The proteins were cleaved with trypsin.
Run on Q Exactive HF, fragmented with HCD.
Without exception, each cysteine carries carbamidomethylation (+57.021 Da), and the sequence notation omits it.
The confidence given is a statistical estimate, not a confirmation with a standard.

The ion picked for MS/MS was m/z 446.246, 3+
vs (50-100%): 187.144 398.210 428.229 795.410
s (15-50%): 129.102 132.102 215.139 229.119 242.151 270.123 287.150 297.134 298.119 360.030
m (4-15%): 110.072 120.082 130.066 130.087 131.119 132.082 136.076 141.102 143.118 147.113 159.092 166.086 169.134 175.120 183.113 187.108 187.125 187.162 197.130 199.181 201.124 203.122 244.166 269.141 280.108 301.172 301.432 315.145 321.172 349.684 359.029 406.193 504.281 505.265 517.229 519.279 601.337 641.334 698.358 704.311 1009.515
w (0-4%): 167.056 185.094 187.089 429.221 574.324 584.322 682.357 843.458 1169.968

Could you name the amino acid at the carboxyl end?
R (arginine).

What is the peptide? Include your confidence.
#1 TLIDVPGHESLR (prob. 99%)

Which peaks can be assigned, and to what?
y1 = 175.120 | y4 = 504.281 | y5 = 641.334 | y5 2+ = 321.172 | y6 = 698.358 | y6 2+ = 349.684 | y7 = 795.410 | y7 2+ = 398.210 | y9 = 1009.515 | y9 2+ = 505.265 | b2 = 215.139 | b2-H2O = 197.130 | a2 = 187.144 | H immonium = 110.072

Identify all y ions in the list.
y1, y4, y5, y6, y7 and y9.